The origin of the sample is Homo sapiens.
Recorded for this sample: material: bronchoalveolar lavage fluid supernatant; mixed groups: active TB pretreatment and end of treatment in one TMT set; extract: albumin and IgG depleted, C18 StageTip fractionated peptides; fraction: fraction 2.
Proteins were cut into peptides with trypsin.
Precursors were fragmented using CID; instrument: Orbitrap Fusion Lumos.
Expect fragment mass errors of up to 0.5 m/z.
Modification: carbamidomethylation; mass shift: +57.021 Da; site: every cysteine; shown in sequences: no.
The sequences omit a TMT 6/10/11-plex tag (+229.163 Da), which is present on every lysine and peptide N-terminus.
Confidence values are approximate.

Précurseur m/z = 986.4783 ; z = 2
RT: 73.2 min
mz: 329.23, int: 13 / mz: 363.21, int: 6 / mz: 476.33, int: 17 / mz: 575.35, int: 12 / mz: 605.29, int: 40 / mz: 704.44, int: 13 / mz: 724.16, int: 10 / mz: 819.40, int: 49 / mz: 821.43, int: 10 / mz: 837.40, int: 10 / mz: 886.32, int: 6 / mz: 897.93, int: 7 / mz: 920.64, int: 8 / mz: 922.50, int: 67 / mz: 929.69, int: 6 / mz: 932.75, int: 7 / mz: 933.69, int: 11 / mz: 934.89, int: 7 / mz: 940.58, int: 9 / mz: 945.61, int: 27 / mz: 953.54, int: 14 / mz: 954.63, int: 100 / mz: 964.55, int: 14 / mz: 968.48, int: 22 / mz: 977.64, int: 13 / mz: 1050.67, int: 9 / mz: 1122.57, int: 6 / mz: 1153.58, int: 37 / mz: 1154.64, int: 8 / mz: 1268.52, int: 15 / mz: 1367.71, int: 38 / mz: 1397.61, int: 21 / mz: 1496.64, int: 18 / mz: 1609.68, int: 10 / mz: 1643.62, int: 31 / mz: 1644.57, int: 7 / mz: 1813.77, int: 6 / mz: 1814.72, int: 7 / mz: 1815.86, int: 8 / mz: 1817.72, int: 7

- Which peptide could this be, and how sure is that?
  VFVEDCATTDLESTR
Chance of being right: 99%

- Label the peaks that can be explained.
  y8 922.50, b5 819.40, y5 605.29, b10 1367.71, y10 1153.58, y14 1643.62, y12 1397.61, y13 1496.64, b2 476.33, y11 1268.52, b4 704.44, b1 329.23, precursor-18(2+) 977.64, b3 575.35, b12 1609.68, y7 821.43, b7 1050.67, y10 iso1 1154.64, y14 iso1 1644.57, y3 363.21

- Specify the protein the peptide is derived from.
  Neutrophil cytosol factor 2 (NCF2, P19878), residues 509 to 523.